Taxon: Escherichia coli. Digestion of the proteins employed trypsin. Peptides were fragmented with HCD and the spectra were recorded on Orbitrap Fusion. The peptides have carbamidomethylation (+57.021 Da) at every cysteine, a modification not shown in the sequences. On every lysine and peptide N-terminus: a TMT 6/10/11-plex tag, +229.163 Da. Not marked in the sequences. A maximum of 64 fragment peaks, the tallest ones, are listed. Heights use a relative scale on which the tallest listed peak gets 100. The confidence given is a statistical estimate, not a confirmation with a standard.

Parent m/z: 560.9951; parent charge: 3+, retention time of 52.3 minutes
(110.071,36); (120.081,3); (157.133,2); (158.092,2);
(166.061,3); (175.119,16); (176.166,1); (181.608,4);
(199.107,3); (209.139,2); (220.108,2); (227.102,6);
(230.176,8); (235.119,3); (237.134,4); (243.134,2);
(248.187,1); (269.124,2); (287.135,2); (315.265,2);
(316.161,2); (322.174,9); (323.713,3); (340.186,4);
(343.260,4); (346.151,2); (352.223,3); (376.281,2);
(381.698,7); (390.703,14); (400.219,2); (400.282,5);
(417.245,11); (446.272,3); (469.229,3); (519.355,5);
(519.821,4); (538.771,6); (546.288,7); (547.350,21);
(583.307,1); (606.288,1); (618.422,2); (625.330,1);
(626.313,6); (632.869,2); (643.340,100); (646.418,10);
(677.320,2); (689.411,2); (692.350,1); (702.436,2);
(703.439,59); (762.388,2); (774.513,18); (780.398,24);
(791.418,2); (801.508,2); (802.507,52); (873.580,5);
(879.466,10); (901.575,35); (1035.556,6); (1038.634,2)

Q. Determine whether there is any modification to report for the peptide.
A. No reportable modification.

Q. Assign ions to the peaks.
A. 110.071 = H immonium | 120.081 = F immonium | 158.092 = y1-NH3 | 175.119 = y1 | 199.107 = int(PE-CO) | 209.139 = int(VH-CO) | 227.102 = int(PE) | 235.119 = int(HP) | 237.134 = int(VH) | 243.134 = int(EL) | 287.135 = y2-NH3 | 315.265 = a1 | 322.174 = y5++ | 340.186 = int(PEL) | 343.260 = b1 | 381.698 = y6-H2O++ | 390.703 = y6++ | 400.219 = y3-NH3 | 400.282 = b2 | 417.245 = y3 | 469.229 = int(PELE) | 519.355 = a3 | 519.821 = b8++ | 546.288 = y4 | 547.350 = b3 | 618.422 = a4 | 625.330 = y5-H2O | 626.313 = y5-NH3 | 632.869 = b10++ | 643.340 = y5 | 646.418 = b4 | 689.411 = b11++ | 703.439 = b5 | 762.388 = y6-H2O | 774.513 = a6 | 780.398 = y6 | 802.507 = b6 | 873.580 = a7 | 879.466 = y7 | 901.575 = b7 | 1035.556 = y9 | 1038.634 = b8

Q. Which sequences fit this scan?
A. IGFVGVVHPELER (confidence 99%)

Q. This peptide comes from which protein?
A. Phenylalanine--tRNA ligase beta subunit (pheT, Q8XE32), residues 659 to 671.